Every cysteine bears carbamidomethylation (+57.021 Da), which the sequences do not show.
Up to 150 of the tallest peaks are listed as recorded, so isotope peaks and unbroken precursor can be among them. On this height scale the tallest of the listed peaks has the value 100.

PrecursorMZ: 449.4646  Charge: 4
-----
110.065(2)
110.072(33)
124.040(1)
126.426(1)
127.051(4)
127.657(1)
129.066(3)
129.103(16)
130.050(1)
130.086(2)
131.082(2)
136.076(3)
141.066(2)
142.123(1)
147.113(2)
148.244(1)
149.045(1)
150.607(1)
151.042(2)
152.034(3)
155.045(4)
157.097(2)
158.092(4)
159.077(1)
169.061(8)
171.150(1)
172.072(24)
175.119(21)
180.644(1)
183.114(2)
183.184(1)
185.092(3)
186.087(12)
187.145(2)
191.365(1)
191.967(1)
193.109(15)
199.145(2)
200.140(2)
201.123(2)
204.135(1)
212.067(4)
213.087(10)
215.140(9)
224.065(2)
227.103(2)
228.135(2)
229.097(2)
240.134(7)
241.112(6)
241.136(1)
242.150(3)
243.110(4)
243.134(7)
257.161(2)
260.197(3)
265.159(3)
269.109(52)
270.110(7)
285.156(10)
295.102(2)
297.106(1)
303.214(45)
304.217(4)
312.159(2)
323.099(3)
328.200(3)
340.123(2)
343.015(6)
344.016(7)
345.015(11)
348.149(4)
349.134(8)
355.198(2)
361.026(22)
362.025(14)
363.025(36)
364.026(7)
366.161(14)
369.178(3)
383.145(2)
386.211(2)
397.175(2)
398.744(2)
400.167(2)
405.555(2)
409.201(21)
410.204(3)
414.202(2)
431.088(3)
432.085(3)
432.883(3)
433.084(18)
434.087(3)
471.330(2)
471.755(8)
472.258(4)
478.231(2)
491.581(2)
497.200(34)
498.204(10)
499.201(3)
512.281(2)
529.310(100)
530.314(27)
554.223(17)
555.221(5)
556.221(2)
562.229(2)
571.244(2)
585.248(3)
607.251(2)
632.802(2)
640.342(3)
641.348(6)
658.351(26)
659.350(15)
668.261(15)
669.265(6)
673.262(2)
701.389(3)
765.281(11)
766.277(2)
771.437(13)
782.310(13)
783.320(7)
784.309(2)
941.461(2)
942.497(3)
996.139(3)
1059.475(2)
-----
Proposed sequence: HMPMGNNAGNLEPEKR
Assignment confidence: 99%
Elemental formula: C73H119N25O24S2
Explained intensity: 62%
Cleavages seen: 12 of 15
Organism: Homo sapiens
Measured neutral mass: 1793.829 Da
Fragment annotation:
110.07 → H immonium
129.07 → int. AG
158.09 → y1-NH3
172.07 → int. GN
175.12 → y1
186.09 → int. NA
200.14 → int. NL-CO
215.14 → int. LE-CO
227.10 → int. EP
228.14 → int. NL
241.11 → a2
243.11 → int. NAG
243.13 → int. LE
265.16 → y4 2+
269.11 → b2
270.11 → b2 isotope
285.16 → int. GNL
303.21 → y2
304.22 → y2 isotope
348.15 → b3-H2O
355.20 → int. PEK
366.16 → b3
383.15 → b7-NH3 2+
400.17 → int. PMGN
471.76 → y8 2+
472.26 → y8 2+ isotope
497.20 → b4
498.20 → b4 isotope
512.28 → y4-NH3
529.31 → y4
530.31 → y4 isotope
554.22 → b5
585.25 → int. PMGNNA
640.34 → y5-H2O
658.35 → y5
659.35 → y5 isotope
668.26 → b6
669.27 → b6 isotope
765.28 → b7-NH3
766.28 → b7-NH3 isotope
771.44 → y6
782.31 → b7
783.32 → b7 isotope
942.50 → y8

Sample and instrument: Source species: Homo sapiens. Proteins were cut into peptides with trypsin. Spectra were acquired by HCD fragmentation.